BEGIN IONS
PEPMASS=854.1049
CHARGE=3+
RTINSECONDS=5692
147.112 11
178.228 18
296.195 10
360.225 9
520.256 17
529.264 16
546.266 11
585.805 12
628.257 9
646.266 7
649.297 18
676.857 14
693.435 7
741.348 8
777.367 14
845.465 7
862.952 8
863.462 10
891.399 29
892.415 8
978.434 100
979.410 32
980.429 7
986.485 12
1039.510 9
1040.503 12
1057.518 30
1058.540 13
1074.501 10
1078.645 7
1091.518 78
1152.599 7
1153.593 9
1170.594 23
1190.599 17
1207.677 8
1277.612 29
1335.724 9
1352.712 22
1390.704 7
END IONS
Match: GTGDDTVLNIALLSVISNQEC(+57.02)NVK
Probability: 0.99
Alternative assignments: none close
Formula: C107H182N30O40S
Precursor error: +3.1 ppm
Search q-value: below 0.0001
Identified fragments: 147.112 [y(1)+], 360.225 [y(3)+], 520.256 [y(4)+], 649.297 [y(5)+], 777.367 [y(6)+], 891.399 [y(7)+], 978.434 [y(8)+], 1091.518 [y(9)+], 546.266 [y(9)++], 1190.599 [y(10)+], 1277.612 [y(11)+], 1390.704 [y(12)+], 646.266 [b(7)+], 986.485 [b(10)+], 1057.518 [b(11)+], 1170.594 [b(12)+], 1074.501 [y(9)-NH3+], 628.257 [b(7)-H2O+], 741.348 [b(8)-H2O+], 1039.510 [b(11)-H2O+], 1040.503 [b(11)-NH3+], 1152.599 [b(12)-H2O+], 1153.593 [b(12)-NH3+], 1352.712 [b(14)-H2O+]

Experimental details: Proteins were cut into peptides with trypsin. The fragmentation method was HCD, and the measurements were made on Orbitrap Fusion Lumos.